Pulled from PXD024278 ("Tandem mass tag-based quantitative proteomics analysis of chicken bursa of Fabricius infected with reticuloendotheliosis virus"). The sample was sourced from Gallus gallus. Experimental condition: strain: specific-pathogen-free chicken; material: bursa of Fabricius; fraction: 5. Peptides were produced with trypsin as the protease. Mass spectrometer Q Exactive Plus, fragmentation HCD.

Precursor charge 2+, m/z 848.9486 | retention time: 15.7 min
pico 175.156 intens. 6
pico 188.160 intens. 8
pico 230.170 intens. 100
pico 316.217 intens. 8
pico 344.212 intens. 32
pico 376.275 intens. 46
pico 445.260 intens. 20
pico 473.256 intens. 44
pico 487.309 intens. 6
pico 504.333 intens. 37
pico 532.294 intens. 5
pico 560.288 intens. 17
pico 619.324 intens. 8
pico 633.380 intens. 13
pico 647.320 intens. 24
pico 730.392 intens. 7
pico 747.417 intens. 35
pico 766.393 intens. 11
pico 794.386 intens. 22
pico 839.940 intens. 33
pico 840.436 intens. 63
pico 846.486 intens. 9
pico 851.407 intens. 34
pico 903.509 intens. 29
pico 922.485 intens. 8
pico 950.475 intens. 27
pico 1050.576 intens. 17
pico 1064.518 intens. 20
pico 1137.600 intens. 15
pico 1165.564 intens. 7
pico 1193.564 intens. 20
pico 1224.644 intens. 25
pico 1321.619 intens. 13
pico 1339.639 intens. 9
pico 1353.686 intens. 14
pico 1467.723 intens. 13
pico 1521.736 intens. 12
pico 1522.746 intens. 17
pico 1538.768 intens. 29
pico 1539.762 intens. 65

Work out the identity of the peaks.
y1 +K[TMT6plex] (376.275), y2 +Q (504.333), y3 +E (633.380), y4 +N (747.417), y5 +V (846.486), y6 +G (903.509), y7 +F (1050.576), y8 +S (1137.600), y9 +S (1224.644), y10 +E (1353.686), b1 +[TMT6plex]-N (344.212), b2 +E (473.256), b3 +S (560.288), b4 +S (647.320), b5 +F (794.386), b6 +G (851.407), b7 +V (950.475), b8 +N (1064.518), b9 +E (1193.564), b10 +Q (1321.619), y2-NH3 (487.309), y4-NH3 (730.392), a1 (316.217), a2 (445.260), a3 (532.294), a4 (619.324), a5 (766.393), a7 (922.485), a9 (1165.564), prec-H2O++ (839.940), prec-NH3++ (840.436), cleaved tag (230.170)

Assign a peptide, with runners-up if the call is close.
[TMT6plex]-NESSFGVNEQK[TMT6plex]
Posterior probability: 99%
Other candidates: nothing close

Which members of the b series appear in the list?
b1, b2, b3, b4, b5, b6, b7, b8, b9 and b10.

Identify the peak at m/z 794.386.
The signal at m/z 794.386 corresponds to b5, namely the first 5 residues (NESSF), charge 1+.

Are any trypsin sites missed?
No.